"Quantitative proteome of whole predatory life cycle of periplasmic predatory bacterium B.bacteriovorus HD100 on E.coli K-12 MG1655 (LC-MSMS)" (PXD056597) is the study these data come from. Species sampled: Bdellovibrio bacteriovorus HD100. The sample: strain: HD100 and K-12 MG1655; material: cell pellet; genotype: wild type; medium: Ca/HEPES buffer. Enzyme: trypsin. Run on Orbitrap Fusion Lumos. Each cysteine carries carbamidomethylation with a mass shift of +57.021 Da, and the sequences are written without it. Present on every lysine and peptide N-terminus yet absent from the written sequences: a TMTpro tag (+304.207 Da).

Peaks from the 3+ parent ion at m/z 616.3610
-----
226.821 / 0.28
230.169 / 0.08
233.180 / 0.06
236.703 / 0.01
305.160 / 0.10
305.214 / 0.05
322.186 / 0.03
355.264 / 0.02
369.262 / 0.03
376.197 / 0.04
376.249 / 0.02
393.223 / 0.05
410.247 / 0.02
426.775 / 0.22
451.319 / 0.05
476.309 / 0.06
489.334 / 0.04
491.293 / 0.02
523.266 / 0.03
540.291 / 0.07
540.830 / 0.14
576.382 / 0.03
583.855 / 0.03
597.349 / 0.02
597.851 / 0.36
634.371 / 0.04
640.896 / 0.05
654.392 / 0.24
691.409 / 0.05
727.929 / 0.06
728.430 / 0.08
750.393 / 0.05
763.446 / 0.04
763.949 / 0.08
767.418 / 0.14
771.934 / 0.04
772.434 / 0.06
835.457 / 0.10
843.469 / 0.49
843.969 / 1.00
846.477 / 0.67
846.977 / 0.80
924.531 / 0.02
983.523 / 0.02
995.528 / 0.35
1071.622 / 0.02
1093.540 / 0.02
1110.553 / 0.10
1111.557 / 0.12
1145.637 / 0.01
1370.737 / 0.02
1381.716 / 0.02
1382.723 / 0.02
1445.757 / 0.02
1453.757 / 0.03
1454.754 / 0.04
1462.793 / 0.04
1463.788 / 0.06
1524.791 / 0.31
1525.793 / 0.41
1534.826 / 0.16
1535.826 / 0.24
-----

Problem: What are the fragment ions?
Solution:
* 322.186 = y2
* 393.223 = y3
* 540.291 = y4
* 767.418 = y6
* 995.528 = y8
* 1110.553 = y9
* 369.262 = b1(2+)
* 426.775 = b2(2+)
* 476.309 = b3(2+)
* 540.830 = b4(2+)
* 597.851 = b5(2+)
* 654.392 = b6(2+)
* 727.929 = b7(2+)
* 763.446 = b8(2+)
* 305.160 = y2-NH3
* 376.197 = y3-NH3
* 523.266 = y4-NH3
* 750.393 = y6-NH3
* 305.214 = cleaved tag
* 728.430 = b7(2+)+i
* 1111.557 = y9+i

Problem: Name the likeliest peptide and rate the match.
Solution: KDVENIFAFR, probability 0.99

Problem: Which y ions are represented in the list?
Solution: y2, y3, y4, y6, y8 and y9.

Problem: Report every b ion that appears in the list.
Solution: b1, b2, b3, b4, b5, b6, b7 and b8.

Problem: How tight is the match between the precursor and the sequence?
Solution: Calculation gives m/z 616.3605, hence an error of +0.7 ppm.

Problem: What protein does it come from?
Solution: Cell division inhibitor SULA (sulA, Q6ML18), residues 432 to 441.